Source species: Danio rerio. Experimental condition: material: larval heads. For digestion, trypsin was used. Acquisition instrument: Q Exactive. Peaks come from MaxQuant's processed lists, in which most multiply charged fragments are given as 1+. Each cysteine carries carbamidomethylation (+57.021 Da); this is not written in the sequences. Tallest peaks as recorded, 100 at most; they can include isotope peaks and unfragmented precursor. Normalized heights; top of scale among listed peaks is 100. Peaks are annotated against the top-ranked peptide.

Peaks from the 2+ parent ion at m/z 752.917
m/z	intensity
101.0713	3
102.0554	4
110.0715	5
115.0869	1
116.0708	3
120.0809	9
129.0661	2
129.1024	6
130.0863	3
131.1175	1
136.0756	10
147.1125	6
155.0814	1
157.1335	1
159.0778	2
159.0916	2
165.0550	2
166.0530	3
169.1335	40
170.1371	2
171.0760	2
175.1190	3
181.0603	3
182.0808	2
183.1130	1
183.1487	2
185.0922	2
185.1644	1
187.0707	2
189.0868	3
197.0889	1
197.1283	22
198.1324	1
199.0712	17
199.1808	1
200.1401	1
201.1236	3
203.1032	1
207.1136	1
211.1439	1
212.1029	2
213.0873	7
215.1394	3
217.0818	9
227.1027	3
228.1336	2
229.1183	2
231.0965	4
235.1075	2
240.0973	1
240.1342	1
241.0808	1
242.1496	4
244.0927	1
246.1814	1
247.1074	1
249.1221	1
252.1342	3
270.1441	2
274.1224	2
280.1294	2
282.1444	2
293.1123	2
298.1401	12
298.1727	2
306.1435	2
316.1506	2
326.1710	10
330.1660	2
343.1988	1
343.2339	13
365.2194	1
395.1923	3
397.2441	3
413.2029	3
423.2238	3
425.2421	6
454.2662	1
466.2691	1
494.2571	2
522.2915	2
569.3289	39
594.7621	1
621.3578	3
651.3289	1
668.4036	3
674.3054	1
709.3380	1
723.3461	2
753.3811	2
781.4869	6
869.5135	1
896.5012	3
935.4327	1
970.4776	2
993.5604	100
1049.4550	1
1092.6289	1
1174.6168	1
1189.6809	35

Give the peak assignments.
ion	m/z
y1	147.1125
y2	246.1814
y3	343.2339
y5	569.3289
y6	668.4036
y7	781.4869
y8	896.5012
y9	993.5604
y10	1092.6289
y11	1189.6809
b2	217.0818
b3	316.1506
b4	413.2029
y1-H2O	129.1024
y1-NH3	130.0863
y4-H2O	454.2662
b2-H2O	199.0712
b3-H2O	298.1401
b4-H2O	395.1923
b5-H2O	494.2571
a1	102.0554
a2	189.0868
internal VP-CO	169.1335
internal PD-CO	185.0922
internal VP	197.1283
internal DL-CO	201.1236
internal PD	213.0873
internal PE	227.1027
internal DL	229.1183
internal PDL	326.1710
internal VPEP	423.2238
internal VPDL	425.2421
internal PVPDL	522.2915
internal PVPDLV	621.3578
internal VP-CO isotope	170.1371
internal VP isotope	198.1324

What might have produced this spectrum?
ESVPVPDLVPEPVK
Probability correct: 99%